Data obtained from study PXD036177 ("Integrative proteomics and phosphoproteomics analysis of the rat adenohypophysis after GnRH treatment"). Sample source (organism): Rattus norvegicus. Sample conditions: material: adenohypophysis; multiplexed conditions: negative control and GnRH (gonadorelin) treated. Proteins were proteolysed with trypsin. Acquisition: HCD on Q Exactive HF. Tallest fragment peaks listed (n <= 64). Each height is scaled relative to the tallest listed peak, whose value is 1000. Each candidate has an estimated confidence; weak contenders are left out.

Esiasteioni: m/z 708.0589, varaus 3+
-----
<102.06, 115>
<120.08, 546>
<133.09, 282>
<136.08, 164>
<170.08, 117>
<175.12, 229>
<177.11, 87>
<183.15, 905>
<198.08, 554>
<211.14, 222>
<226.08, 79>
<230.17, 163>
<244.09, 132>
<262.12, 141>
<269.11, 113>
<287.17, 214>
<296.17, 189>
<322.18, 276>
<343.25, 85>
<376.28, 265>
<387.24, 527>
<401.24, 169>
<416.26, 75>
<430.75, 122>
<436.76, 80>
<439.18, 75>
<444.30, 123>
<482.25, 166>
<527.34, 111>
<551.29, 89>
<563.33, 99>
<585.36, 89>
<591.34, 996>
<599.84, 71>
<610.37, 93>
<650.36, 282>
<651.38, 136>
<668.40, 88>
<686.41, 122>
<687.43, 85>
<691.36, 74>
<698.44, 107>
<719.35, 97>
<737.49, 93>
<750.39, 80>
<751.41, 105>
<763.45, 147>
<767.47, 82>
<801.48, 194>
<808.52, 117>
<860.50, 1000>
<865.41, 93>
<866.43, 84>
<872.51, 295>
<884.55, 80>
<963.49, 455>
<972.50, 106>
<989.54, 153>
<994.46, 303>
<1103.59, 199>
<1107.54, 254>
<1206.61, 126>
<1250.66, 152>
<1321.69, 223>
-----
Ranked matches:
#1 [TMT6plex]-ITM[Oxidation]PIAFNEPLSFLQR, probability 99%
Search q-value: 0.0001
Protein: Oxysterol-binding protein (Osbpl2, A6KMB6)
Order taken from the database: P4-I5, L14-Q15
Fragment annotation: 102.06 (Imm-E), 120.08 (Imm-F), 175.12 (y1), 230.17 (intact tag), 343.25 (b1), 416.26 (y3), 430.75 (y7(2+)), 444.30 (b2), 527.34 (b3-CH4SO), 563.33 (y4), 591.34 (b3), 650.36 (y5), 763.45 (y6), 801.48 (b5), 808.52 (b6-CH4SO), 860.50 (y7), 872.51 (b6), 989.54 (y8), 1103.59 (y9), 1250.66 (y10), 1321.69 (y11)